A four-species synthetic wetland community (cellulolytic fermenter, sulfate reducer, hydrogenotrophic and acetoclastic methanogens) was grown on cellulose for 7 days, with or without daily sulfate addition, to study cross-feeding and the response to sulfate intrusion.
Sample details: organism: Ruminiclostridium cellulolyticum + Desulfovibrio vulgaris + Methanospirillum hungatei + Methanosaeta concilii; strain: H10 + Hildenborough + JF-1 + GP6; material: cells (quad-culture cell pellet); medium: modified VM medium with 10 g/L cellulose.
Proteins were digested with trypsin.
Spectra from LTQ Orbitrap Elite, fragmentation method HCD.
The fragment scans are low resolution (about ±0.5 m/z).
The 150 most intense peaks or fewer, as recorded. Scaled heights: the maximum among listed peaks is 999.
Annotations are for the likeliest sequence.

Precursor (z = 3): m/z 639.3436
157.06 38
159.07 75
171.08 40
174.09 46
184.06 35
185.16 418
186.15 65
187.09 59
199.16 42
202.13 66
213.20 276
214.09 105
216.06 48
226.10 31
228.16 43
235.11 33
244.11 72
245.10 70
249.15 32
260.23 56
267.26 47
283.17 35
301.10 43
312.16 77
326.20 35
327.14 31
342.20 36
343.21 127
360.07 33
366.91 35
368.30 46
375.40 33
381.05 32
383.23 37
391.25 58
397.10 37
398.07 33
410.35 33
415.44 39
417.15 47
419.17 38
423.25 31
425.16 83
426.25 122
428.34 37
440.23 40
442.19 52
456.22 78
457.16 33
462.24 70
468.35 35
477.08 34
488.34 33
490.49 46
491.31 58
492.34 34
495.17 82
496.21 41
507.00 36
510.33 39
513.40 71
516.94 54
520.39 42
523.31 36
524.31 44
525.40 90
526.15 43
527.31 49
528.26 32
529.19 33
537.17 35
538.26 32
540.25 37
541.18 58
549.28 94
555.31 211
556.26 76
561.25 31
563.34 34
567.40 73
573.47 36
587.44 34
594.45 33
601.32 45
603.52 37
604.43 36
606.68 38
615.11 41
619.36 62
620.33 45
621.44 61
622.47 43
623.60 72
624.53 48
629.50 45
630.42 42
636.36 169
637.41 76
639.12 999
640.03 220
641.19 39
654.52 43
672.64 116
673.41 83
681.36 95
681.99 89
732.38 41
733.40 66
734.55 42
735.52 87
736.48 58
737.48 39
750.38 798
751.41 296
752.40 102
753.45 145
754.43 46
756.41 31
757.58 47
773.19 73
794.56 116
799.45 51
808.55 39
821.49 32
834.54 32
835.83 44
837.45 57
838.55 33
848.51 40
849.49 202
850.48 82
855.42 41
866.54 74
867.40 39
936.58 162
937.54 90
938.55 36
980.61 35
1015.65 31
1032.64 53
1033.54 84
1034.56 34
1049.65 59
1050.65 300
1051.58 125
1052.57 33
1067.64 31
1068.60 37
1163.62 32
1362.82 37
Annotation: y2 (260.23) | y3 (391.25) | y4 (462.24) | y5 (549.28) | y6 (636.36) | y7 (750.38) | y8 (849.49) | y9 (936.58) | y10 (1050.65) | y11 (1163.62) | y13²⁺ (681.36) | b2 (213.20) | b3 (312.16) | b4 (426.25) | b5 (555.31) | b7 (753.45) | b8 (866.54) | b9 (980.61) | b10 (1067.64) | y6-NH3 (619.36) | y7-H2O (732.38) | y7-NH3 (733.40) | y10-NH3 (1033.54) | b7-H2O (735.52) | b8-H2O (848.51) | b10-H2O²⁺ (525.40) | a2 (185.16) | b5 13C (556.26) | y6 13C (637.41) | y7 13C (751.41) | y8 13C (850.48) | b8 13C (867.40) | y9 13C (937.54) | y10-NH3 13C (1034.56) | y10 13C (1051.58)
Best candidate: VIVNEPTINSVNSSAMIK [high, 99%]
Modified residues: none
Chemical formula: C82H142N22O28S
Monoisotopic mass: 1915.0085 Da
Precursor mass error: +0.3 ppm
Share of listed intensity explained: 42%
Bond coverage: 14 of 17
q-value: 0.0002
Taxon: Ruminiclostridium cellulolyticum
Measured neutral mass: 1915.009 Da
Order taken from the database: V1-I2, P6-T7, I17-K18